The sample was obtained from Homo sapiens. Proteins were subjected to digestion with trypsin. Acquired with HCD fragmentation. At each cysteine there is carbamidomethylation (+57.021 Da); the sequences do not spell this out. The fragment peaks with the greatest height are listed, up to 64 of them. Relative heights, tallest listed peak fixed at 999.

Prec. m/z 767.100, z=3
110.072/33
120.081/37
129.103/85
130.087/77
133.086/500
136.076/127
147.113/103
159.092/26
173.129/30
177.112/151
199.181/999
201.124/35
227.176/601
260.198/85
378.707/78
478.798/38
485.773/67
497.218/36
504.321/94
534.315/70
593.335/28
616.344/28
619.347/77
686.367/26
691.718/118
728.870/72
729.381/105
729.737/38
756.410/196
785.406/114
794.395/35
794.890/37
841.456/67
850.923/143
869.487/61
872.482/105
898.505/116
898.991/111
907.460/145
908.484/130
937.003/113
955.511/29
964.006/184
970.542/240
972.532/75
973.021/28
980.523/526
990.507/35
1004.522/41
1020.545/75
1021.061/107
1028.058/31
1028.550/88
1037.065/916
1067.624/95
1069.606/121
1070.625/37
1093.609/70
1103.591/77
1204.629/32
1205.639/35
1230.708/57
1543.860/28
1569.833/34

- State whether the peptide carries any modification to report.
  No, none.

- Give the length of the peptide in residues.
  19 amino acid residues.

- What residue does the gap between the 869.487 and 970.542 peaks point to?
  They sit 101.055 apart, and that matches threonine (T) (residue mass 101.048).

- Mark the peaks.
    199.181 a2
  1037.065 y17^2
  227.176 b2
  980.523 y16^2
  970.542 y8
  756.410 y6
  964.006 b16^2
  136.076 imm Y
  1069.606 y9
  937.003 y15^2
  729.381 y12-NH3^2
  872.482 y14^2
  147.113 y1
  1067.624 b9
  504.321 y4
  1028.550 y17-NH3^2
  129.103 y1-H2O
  260.198 y2
  378.707 y6^2
  619.347 y5
  130.087 y1-NH3
  1020.545 b17^2
  534.315 b9^2
  1093.609 y18^2
  485.773 y8^2
  869.487 y7
  497.218 int(LHDM)
  201.124 int(IS)
  110.072 imm H
  1028.058 y17-H2O^2
  173.129 int(IS-CO)
  955.511 b16-NH3^2

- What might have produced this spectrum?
  - LIISELRNQYVTLHDMILK (99%)